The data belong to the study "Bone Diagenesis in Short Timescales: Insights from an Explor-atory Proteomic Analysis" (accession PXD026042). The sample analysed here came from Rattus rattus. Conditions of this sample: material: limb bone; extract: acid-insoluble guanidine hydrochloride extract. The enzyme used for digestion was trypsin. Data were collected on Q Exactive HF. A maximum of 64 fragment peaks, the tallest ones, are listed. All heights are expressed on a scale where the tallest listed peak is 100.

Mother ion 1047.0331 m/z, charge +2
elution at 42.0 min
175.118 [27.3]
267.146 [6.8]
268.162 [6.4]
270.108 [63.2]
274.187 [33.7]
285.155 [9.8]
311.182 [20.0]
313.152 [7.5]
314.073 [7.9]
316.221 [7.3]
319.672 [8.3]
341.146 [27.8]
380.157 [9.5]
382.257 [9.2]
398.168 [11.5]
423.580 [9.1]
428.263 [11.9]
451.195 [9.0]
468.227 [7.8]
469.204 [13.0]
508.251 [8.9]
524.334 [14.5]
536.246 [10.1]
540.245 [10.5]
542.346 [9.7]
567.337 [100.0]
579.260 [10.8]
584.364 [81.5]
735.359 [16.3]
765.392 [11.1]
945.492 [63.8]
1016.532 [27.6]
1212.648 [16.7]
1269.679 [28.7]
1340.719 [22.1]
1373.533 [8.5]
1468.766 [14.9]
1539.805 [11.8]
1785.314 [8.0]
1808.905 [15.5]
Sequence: VGQPGDAGAAGPVAPLC(+47.98)PGRVR (probable)
PTMs: trioxidation on C17
Mass error: +1.6 ppm
Neutral mass: 2092.052 Da
Matched peaks:
175.118 [27.3] = y1
267.146 [6.8] = b3-H2O
268.162 [6.4] = none
270.108 [63.2] = internal-PGD
274.187 [33.7] = y2
285.155 [9.8] = b3
311.182 [20.0] = internal-PGR
313.152 [7.5] = none
314.073 [7.9] = none
316.221 [7.3] = none
319.672 [8.3] = none
341.146 [27.8] = internal-PGDA
380.157 [9.5] = none
382.257 [9.2] = none
398.168 [11.5] = internal-QPGD
423.580 [9.1] = none
428.263 [11.9] = none
451.195 [9.0] = none
468.227 [7.8] = none
469.204 [13.0] = internal-PGDAGA
508.251 [8.9] = none
524.334 [14.5] = none
536.246 [10.1] = b6-H2O
540.245 [10.5] = none
542.346 [9.7] = none
567.337 [100.0] = y5-NH3
579.260 [10.8] = none
584.364 [81.5] = y5
735.359 [16.3] = y6
765.392 [11.1] = none
945.492 [63.8] = y8
1016.532 [27.6] = y9
1212.648 [16.7] = y11
1269.679 [28.7] = y12
1340.719 [22.1] = y13
1373.533 [8.5] = none
1468.766 [14.9] = y15
1539.805 [11.8] = y16
1785.314 [8.0] = none
1808.905 [15.5] = y19